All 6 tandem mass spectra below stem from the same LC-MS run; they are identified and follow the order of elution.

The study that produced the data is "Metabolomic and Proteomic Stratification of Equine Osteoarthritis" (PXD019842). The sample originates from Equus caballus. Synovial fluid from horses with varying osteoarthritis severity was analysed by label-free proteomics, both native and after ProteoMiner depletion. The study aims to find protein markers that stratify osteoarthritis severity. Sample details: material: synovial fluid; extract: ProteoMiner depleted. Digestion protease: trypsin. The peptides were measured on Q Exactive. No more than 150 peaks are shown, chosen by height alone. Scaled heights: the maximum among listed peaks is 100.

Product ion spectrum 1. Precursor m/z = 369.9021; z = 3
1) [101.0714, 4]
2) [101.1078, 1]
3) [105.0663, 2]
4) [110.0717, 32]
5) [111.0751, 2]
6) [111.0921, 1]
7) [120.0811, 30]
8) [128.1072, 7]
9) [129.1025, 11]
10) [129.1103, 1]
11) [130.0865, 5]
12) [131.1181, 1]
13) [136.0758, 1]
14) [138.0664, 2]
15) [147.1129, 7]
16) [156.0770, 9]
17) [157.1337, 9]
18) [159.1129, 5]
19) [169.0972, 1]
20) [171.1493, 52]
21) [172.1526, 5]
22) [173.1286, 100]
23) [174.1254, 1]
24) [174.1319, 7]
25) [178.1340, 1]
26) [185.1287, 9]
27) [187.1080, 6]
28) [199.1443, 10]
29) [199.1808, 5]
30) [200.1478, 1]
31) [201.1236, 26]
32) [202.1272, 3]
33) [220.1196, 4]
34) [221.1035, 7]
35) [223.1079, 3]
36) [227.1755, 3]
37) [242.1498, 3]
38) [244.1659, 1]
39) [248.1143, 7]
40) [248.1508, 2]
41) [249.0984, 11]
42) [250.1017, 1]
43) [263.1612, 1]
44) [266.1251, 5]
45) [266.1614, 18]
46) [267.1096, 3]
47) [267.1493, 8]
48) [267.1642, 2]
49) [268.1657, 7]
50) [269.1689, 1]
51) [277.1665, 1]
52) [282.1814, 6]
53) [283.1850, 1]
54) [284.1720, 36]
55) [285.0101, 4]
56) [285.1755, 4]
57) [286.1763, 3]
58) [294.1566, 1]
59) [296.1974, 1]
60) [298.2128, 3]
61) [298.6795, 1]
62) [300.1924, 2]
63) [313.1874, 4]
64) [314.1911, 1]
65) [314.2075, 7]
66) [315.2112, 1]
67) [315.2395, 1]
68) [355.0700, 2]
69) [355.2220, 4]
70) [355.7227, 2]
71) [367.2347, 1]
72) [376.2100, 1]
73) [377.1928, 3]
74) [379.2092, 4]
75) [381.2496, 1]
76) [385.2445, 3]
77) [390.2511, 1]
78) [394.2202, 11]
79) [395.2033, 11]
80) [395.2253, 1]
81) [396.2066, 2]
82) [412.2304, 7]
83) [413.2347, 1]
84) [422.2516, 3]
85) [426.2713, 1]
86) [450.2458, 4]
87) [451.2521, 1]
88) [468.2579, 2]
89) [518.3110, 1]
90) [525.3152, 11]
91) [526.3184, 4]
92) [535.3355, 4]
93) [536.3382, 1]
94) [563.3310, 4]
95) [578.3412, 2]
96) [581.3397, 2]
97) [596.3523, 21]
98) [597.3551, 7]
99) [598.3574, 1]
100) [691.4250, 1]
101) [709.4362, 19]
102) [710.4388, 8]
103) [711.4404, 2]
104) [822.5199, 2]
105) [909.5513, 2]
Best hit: VVSILAIQHK
Match confidence: very high, 99%
Close rivals: n/a
Mass error: +3.0 ppm; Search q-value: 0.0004; Stretches of unproven order: none
Peak identities: 147.1129 [y1 +K], 284.1720 [y2 +H], 412.2304 [y3 +Q], 525.3152 [y4 +I], 263.1612 [y4(2+)], 596.3523 [y5 +A], 298.6795 [y5(2+)], 709.4362 [y6 +L], 355.2220 [y6(2+)], 822.5199 [y7 +I], 909.5513 [y8 +S], 199.1443 [b2 +VV], 129.1025 [y1-H2O], 130.0865 [y1-NH3], 266.1614 [y2-H2O], 394.2202 [y3-H2O], 395.2033 [y3-NH3], 268.1657 [b3-H2O], 381.2496 [b4-H2O], 171.1493 [a2], 282.1814 [VSI-H2O internal], 296.1974 [SIL-H2O internal], 298.2128 [ILA internal], 300.1924 [VSI internal], 313.1874 [AIQ internal], 314.2075 [SIL internal], 379.2092 [IQH internal], 385.2445 [SILA internal], 426.2713 [LAIQ internal], 450.2458 [AIQH internal], 101.0714 [immonium Q], 101.1078 [immonium K], 110.0717 [immonium H], 111.0751 [immonium H+i], 172.1526 [a2+i], 200.1478 [b2+i], 267.1642 [y2-H2O+i], 269.1689 [b3-H2O+i], 283.1850 [VSI-H2O internal+i], 285.1755 [y2+i], 314.1911 [AIQ internal+i], 315.2112 [SIL internal+i], 355.7227 [y6(2+)+i], 395.2253 [y3-H2O+i], 396.2066 [y3-NH3+i], 413.2347 [y3+i], 451.2521 [AIQH internal+i], 526.3184 [y4+i], 597.3551 [y5+i], 598.3574 [y5+2i], 710.4388 [y6+i], 711.4404 [y6+2i]

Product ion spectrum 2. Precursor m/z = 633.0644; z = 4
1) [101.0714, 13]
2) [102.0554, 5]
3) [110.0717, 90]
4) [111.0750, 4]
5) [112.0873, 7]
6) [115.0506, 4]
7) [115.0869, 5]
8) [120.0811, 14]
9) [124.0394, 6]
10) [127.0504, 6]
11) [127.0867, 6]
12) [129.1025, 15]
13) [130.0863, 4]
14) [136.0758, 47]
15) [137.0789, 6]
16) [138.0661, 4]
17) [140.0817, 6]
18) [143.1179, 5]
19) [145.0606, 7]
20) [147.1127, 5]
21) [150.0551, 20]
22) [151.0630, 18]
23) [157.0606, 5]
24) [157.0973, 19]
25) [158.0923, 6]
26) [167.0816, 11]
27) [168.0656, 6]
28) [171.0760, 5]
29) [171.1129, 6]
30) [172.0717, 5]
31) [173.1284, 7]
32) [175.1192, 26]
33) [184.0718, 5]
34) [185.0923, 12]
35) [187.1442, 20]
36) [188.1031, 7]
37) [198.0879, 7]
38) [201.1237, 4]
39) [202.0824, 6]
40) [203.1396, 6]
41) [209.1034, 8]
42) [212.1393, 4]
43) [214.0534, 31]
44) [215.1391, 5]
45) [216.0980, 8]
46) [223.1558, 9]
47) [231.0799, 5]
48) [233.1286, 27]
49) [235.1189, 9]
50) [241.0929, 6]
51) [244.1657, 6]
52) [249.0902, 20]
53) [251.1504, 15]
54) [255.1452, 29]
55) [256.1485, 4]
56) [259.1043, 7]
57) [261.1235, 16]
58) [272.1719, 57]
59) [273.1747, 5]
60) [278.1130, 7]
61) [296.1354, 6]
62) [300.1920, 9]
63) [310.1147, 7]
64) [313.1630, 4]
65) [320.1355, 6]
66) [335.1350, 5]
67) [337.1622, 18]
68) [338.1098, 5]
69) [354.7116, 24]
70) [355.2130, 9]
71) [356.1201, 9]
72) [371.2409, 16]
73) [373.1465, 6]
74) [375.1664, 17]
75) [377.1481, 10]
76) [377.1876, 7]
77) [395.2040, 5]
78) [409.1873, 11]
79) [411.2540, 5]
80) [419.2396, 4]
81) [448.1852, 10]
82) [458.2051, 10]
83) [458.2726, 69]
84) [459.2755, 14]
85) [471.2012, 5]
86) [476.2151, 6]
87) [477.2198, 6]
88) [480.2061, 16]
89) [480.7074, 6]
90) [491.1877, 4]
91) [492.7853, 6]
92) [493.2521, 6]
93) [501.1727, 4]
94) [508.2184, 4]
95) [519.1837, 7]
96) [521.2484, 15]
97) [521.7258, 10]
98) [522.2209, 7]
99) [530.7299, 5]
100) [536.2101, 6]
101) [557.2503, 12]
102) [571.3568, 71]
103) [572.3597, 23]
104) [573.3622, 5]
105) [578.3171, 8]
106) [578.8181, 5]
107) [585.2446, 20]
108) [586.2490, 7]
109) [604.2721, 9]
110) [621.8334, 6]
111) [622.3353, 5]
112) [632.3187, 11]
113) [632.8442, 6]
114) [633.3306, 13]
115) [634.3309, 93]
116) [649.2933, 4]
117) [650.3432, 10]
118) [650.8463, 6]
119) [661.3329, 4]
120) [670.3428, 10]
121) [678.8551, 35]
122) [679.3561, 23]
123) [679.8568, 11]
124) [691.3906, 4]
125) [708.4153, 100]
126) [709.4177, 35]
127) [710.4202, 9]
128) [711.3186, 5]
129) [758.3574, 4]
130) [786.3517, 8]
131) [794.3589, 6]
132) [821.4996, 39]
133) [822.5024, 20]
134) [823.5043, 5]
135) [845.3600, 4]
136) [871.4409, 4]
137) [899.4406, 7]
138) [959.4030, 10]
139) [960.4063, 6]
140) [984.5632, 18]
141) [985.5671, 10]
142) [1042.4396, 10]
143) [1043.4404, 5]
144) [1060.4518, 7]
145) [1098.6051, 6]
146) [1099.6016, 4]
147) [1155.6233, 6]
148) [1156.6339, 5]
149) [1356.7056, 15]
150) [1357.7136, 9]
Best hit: TM[Oxidation]QAHPYNTLGGSGNYLHLSVPR
Match confidence: very high, 99%
Close rivals: n/a
Mass error: +2.2 ppm; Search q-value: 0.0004; Stretches of unproven order: T1-M2, P6-Y7
Peak identities: 175.1192 [y1 +R], 272.1719 [y2 +P], 371.2409 [y3 +V], 458.2726 [y4 +S], 571.3568 [y5 +L], 708.4153 [y6 +H], 354.7116 [y6(2+)], 821.4996 [y7 +L], 411.2540 [y7(2+)], 984.5632 [y8 +Y], 492.7853 [y8(2+)], 1098.6051 [y9 +N], 1155.6233 [y10 +G], 578.3171 [y10(2+)], 621.8334 [y11(2+) +S], 650.3432 [y12(2+) +G], 1356.7056 [y13 +G], 678.8551 [y13(2+)], 249.0902 [b2 +TM[Oxidation]], 377.1481 [b3 +Q], 448.1852 [b4 +A], 585.2446 [b5 +H], 845.3600 [b7 +PY], 959.4030 [b8 +N], 480.2061 [b8(2+)], 1060.4518 [b9 +T], 530.7299 [b9(2+)], 158.0923 [y1-NH3], 255.1452 [y2-NH3], 691.3906 [y6-NH3], 670.3428 [y13-NH3(2+)], 185.0923 [b2-CH4SO], 231.0799 [b2-H2O], 521.2484 [b5-CH4SO], 471.2012 [b8-H2O(2+)], 1042.4396 [b9-H2O], 521.7258 [b9-H2O(2+)], 522.2209 [b9-NH3(2+)], 557.2503 [a5], 115.0506 [GG internal], 127.0504 [GS-H2O internal], 143.1179 [LG-CO internal], 145.0606 [GS internal], 171.1129 [LG internal], 172.0717 [GN internal], 173.1284 [LS-CO internal], 184.0718 [GGS-H2O internal], 187.1442 [TL-CO internal], 188.1031 [NT-CO internal], 198.0879 [NT-H2O internal], 201.1237 [LS internal], 202.0824 [GGS internal], 209.1034 [AH internal], 215.1391 [TL internal], 216.0980 [NT internal], 223.1558 [LH-CO internal], 233.1286 [PY-CO internal], 235.1189 [HP internal], 241.0929 [SGN-H2O internal], 251.1504 [LH internal], 259.1043 [SGN internal], 261.1235 [PY internal], 278.1130 [YN internal], 300.1920 [LSV internal], 335.1350 [GNY internal], 337.1622 [QAH internal], 375.1664 [PYN internal], 476.2151 [PYNT internal], 101.0714 [immonium Q], 110.0717 [immonium H], 112.0873 [immonium R-NH3], 136.0758 [immonium Y], 111.0750 [immonium H+i], 137.0789 [immonium Y+i], 256.1485 [y2-NH3+i], 273.1747 [y2+i], 355.2130 [y6(2+)+i], 459.2755 [y4+i], 480.7074 [b8(2+)+i], 572.3597 [y5+i], 573.3622 [y5+2i], 578.8181 [y10(2+)+i], 586.2490 [b5+i], 622.3353 [y11(2+)+i], 650.8463 [y12(2+)+i], 679.3561 [y13(2+)+i], 679.8568 [y13(2+)+2i], 709.4177 [y6+i], 710.4202 [y6+2i], 822.5024 [y7+i], 823.5043 [y7+2i], 960.4063 [b8+i], 985.5671 [y8+i], 1043.4404 [b9-H2O+i], 1099.6016 [y9+i], 1156.6339 [y10+i], 1357.7136 [y13+i]

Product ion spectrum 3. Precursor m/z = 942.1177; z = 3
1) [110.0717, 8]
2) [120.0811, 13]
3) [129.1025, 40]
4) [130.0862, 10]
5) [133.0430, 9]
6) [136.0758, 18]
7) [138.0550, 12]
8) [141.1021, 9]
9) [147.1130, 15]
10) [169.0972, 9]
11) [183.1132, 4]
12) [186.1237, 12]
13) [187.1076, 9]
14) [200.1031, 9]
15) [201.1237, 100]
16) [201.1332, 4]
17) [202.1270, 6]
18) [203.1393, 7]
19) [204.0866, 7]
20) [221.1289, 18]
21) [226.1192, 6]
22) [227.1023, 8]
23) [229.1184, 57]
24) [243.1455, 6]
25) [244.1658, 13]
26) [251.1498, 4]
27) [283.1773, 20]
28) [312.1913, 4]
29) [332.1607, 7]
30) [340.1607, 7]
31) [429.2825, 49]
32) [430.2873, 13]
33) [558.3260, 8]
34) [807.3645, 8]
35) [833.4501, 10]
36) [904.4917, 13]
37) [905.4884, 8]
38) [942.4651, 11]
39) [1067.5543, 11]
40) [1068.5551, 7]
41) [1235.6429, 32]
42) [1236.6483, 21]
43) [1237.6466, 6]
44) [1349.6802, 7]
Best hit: DLLGGGVSVEDC[Carbamidomethyl]C[Carbamidomethyl]LNPAYAFQEPGKK
Match confidence: high, 90%
Close rivals: n/a
Mass error: +3.7 ppm; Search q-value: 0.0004; Stretches of unproven order: D1-L2, L3-L14, P16-A17, F20-Q21, P23-K25
Peak identities: 147.1130 [y1 +K], 429.2825 [y4 +PGK], 558.3260 [y5 +E], 833.4501 [y7 +FQ], 904.4917 [y8 +A], 1067.5543 [y9 +Y], 1235.6429 [y11 +PA], 1349.6802 [y12 +N], 229.1184 [b2 +DL], 129.1025 [y1-H2O], 130.0862 [y1-NH3], 201.1237 [a2], 141.1021 [PA-CO internal], 169.0972 [PA internal], 186.1237 [GK internal], 187.1076 [VS internal], 227.1023 [EP internal], 283.1773 [PGK internal], 332.1607 [PAY internal], 120.0811 [immonium F], 133.0430 [immonium C(cam)], 136.0758 [immonium Y], 202.1270 [a2+i], 430.2873 [y4+i], 905.4884 [y8+i], 1068.5551 [y9+i], 1236.6483 [y11+i], 1237.6466 [y11+2i]

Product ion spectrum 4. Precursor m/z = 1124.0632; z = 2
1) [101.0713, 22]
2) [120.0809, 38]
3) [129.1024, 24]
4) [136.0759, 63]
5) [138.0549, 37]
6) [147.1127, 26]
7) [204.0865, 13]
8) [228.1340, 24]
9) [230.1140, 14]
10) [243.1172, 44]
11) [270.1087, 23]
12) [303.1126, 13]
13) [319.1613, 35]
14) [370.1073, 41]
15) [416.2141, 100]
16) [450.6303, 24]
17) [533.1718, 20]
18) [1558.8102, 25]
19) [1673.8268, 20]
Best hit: DEVREVLLQTFLDDASPGDK
Match confidence: high, 90%
Close rivals: n/a
Mass error: +2.3 ppm; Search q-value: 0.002; Stretches of unproven order: D1-D13, A15-S16, G18-D19
Peak identities: 147.1127 [y1 +K], 319.1613 [y3 +GD], 416.2141 [y4 +P], 1558.8102 [b13], 1673.8268 [b14 +D], 129.1024 [y1-H2O], 230.1140 [QT internal], 270.1087 [PGD internal], 101.0713 [immonium Q], 120.0809 [immonium F]

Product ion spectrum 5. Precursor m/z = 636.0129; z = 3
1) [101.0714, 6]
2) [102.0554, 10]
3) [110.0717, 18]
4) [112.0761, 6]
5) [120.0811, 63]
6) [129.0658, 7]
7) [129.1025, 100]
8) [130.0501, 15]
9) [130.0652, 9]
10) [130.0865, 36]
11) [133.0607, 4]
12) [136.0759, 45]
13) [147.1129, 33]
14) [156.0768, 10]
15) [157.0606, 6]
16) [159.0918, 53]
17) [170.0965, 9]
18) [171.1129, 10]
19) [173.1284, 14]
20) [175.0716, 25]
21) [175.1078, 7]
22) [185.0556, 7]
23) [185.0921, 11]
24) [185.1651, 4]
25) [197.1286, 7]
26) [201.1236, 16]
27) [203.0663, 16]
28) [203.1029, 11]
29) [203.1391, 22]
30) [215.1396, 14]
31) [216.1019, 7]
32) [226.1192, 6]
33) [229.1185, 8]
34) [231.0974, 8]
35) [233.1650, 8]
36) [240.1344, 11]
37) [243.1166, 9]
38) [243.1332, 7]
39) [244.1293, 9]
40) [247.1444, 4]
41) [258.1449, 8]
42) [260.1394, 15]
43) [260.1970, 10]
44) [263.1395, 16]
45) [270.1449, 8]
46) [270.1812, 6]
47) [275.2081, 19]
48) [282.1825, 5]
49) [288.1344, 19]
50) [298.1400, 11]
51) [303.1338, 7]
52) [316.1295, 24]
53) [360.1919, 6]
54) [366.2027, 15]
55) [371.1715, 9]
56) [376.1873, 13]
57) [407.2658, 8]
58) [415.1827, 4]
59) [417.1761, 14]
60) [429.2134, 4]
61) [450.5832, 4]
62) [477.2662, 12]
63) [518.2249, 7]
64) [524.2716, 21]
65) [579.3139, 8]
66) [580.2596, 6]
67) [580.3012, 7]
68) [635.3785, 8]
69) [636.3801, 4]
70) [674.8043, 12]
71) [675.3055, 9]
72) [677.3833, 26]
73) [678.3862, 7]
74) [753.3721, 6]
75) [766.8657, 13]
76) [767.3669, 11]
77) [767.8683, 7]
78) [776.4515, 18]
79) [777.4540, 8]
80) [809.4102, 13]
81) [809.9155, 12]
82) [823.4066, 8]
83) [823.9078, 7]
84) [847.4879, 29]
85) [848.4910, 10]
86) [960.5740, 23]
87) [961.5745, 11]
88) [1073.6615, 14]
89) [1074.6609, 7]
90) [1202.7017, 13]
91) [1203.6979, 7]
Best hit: DSITTWEILAVSLSDKK
Match confidence: very high, 99%
Close rivals: n/a
Mass error: +3.9 ppm; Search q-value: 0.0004; Stretches of unproven order: D1-S2, I3-W6, S12-L13, S14-D15
Peak identities: 147.1129 [y1 +K], 275.2081 [y2 +K], 477.2662 [y4 +SD], 677.3833 [y6 +SL], 776.4515 [y7 +V], 847.4879 [y8 +A], 960.5740 [y9 +L], 1073.6615 [y10 +I], 1202.7017 [y11 +E], 203.0663 [b2 +DS], 129.1025 [y1-H2O], 130.0865 [y1-NH3], 185.0556 [b2-H2O], 298.1400 [b3-H2O], 175.0716 [a2], 240.1344 [AVS-H2O internal], 258.1449 [AVS internal], 417.1761 [TWE internal], 429.2134 [WEI internal], 518.2249 [TTWE internal], 102.0554 [immonium E], 159.0918 [immonium W], 678.3862 [y6+i], 777.4540 [y7+i], 848.4910 [y8+i], 961.5745 [y9+i], 1074.6609 [y10+i], 1203.6979 [y11+i]

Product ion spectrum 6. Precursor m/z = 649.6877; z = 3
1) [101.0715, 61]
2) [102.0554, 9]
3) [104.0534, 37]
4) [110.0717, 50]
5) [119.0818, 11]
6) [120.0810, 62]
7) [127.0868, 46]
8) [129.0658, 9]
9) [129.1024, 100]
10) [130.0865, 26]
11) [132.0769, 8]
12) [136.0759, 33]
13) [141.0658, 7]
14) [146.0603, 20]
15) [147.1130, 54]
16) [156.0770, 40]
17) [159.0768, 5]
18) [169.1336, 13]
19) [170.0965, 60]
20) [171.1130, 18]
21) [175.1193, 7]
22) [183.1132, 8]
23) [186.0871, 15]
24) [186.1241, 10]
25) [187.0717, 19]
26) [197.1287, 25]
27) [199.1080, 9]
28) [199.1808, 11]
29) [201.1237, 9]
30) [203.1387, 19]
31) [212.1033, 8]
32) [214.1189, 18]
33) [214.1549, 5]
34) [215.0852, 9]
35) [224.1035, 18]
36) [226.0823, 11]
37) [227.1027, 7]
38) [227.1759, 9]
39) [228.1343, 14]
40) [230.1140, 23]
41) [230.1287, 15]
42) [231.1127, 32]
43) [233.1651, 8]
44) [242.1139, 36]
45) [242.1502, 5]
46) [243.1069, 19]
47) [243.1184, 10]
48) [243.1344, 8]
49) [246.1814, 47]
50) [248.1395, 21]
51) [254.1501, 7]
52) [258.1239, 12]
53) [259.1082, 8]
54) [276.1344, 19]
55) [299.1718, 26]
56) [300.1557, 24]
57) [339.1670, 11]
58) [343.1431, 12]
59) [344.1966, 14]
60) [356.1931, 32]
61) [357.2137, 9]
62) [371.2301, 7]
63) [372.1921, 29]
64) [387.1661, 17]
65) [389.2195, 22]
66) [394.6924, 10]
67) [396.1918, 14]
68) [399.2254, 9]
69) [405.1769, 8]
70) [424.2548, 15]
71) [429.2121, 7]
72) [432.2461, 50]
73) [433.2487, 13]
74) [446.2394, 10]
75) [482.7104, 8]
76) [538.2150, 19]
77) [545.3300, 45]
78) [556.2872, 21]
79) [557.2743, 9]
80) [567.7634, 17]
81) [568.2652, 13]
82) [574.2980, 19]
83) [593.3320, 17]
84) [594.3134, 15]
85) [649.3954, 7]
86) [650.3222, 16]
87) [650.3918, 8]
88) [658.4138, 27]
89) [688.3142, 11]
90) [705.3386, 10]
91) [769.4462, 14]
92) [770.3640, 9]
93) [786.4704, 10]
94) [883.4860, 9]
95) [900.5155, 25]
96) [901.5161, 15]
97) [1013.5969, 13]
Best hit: QFLGQMTQLNQLLGEVK
Match confidence: very high, 99%
Close rivals: n/a
Mass error: +6.0 ppm; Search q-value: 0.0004; Stretches of unproven order: Q1-F2, T7-Q8, G14-E15
Peak identities: 147.1130 [y1 +K], 246.1814 [y2 +V], 432.2461 [y4 +GE], 545.3300 [y5 +L], 658.4138 [y6 +L], 786.4704 [y7 +Q], 900.5155 [y8 +N], 1013.5969 [y9 +L], 276.1344 [b2 +QF], 389.2195 [b3 +L], 446.2394 [b4 +G], 574.2980 [b5 +Q], 705.3386 [b6 +M], 129.1024 [y1-H2O], 130.0865 [y1-NH3], 357.2137 [y3-H2O], 769.4462 [y7-NH3], 883.4860 [y8-NH3], 258.1239 [b2-H2O], 259.1082 [b2-NH3], 372.1921 [b3-NH3], 429.2121 [b4-NH3], 556.2872 [b5-H2O], 557.2743 [b5-NH3], 688.3142 [b6-NH3], 101.0715 [a1], 248.1395 [a2], 299.1718 [LGQ internal], 300.1557 [LGE internal], 356.1931 [QLN internal], 399.2254 [LGEV internal], 102.0554 [immonium E], 104.0534 [immonium M], 120.0810 [immonium F], 433.2487 [y4+i], 901.5161 [y8+i]